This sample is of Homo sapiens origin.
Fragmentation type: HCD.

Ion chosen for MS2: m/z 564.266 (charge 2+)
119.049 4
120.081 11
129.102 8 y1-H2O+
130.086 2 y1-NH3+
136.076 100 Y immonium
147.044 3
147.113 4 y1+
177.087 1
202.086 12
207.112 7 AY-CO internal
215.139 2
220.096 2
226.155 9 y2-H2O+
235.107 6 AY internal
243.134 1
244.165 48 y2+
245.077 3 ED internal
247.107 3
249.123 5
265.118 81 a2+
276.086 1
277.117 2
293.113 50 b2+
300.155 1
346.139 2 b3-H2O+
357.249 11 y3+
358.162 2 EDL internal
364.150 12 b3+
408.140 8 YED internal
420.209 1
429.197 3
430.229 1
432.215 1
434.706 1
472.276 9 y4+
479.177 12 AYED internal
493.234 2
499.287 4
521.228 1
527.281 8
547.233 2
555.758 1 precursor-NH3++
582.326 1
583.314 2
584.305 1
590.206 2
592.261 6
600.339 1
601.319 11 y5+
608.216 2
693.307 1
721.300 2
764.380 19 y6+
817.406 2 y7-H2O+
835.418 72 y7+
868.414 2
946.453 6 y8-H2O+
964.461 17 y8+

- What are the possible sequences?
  {"YEAYEDLPK": "99%"}

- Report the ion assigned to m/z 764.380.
  m/z 764.380 is identified as y6+, representing the last 6 residues (YEDLPK), charge 1+.